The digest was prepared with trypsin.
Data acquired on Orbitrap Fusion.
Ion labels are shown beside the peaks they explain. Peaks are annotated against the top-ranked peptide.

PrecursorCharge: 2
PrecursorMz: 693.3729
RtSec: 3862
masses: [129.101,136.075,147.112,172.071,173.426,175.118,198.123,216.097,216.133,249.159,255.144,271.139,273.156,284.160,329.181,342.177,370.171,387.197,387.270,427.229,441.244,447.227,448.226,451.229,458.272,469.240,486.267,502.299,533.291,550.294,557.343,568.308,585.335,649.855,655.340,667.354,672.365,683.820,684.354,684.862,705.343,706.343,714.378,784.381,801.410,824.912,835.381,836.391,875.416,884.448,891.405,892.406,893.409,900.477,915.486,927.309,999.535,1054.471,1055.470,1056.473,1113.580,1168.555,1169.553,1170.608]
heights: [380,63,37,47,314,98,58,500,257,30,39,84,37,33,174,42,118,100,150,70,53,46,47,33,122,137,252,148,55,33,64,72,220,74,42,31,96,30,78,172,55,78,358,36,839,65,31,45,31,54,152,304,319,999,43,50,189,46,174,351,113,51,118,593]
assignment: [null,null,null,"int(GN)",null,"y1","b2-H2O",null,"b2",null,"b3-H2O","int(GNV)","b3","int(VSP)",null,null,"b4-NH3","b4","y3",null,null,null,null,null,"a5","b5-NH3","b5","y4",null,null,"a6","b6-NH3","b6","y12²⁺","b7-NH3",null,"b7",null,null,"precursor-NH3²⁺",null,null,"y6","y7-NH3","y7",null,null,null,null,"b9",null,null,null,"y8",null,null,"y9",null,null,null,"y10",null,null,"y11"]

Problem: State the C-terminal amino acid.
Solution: Arginine [R].

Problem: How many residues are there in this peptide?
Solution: Number of residues: 13.

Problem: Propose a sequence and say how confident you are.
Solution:
#1 SKGNVVSPDDLVR (confidence 99%)

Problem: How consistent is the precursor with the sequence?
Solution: The m/z calculates to 693.3728, so the error is +0.1 ppm.

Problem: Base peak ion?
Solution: Ion y8 is the peak at m/z 900.477: the last 8 residues (VSPDDLVR), charge 1+.